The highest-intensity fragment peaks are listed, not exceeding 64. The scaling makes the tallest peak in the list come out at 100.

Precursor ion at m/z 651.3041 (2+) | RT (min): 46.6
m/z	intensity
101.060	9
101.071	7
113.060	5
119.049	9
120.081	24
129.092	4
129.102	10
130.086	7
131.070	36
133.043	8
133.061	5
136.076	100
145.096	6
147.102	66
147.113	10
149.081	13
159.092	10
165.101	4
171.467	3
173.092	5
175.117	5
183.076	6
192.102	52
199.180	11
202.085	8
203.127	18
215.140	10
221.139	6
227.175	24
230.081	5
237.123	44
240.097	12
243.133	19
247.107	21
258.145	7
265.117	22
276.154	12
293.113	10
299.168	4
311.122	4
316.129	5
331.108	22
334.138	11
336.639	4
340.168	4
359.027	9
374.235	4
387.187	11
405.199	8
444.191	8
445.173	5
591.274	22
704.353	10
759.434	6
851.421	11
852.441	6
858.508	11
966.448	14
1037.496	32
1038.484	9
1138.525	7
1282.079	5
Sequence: YTADFLWEEK [near certain, 99%]
Modified residues: none | Chemical formula: C62H84N12O19 | Theoretical neutral mass: 1300.5976 Da | Precursor error: -3.0 ppm | Intensity explained: 47% | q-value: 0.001 | Residues whose order the peaks leave open: none
Matched peaks: 147.113 y1, 276.154 y2, 405.199 y3, 591.274 y4, 704.353 y5, 851.421 y6, 966.448 y7, 1037.496 y8, 1138.525 y9, 265.117 b2, 129.102 y1-H2O, 130.086 y1-NH3, 258.145 y2-H2O, 387.187 y3-H2O, 247.107 b2-H2O, 237.123 a2, 145.096 internal TA-CO, 173.092 internal TA, 316.129 internal WE, 334.138 internal ADF, 120.081 imm. F, 136.076 imm. Y, 159.092 imm. W

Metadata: enzyme=trypsin. Spectra from Q Exactive HF, fragmentation method HCD.